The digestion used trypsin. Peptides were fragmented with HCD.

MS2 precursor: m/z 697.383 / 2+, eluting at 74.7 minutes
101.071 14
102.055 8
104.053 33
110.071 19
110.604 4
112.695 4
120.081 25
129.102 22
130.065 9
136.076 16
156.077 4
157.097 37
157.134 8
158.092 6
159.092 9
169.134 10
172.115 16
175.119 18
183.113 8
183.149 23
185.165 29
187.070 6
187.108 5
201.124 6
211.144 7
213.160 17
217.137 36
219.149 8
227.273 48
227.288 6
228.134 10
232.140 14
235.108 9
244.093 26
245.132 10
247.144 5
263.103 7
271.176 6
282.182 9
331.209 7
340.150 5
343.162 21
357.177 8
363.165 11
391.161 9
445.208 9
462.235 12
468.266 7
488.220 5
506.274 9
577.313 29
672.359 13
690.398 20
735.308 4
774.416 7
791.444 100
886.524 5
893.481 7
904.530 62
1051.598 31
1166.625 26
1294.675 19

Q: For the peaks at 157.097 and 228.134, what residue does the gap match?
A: Observed difference: 71.037. Matching residue: alanine (A). Residue mass: 71.037.

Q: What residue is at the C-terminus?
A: Arginine, symbol R.

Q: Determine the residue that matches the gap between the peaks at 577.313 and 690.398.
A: Taking the difference yields 113.085, in agreement with leucine or isoleucine (L/I), residue mass 113.084.

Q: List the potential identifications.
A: {"VGADFITLASMLR": "confident"}

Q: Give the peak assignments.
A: 175.119: y1, 506.274: y4, 577.313: y5, 690.398: y6, 791.444: y7, 904.530: y8, 1051.598: y9, 1166.625: y10, 1294.675: y12, 157.097: b2, 228.134: b3, 343.162: b4, 158.092: y1-NH3, 271.176: y2-NH3, 774.416: y7-NH3, 886.524: y8-H2O, 129.102: a2, 187.070: internal AD, 217.137: internal ML-CO, 235.108: internal DF-CO, 244.093: internal GAD, 245.132: internal ML, 263.103: internal DF, 391.161: internal GADF, 104.053: imm. M, 120.081: imm. F

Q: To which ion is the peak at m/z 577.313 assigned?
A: The m/z 577.313 peak is y5, meaning the last 5 residues (ASMLR), charge 1+.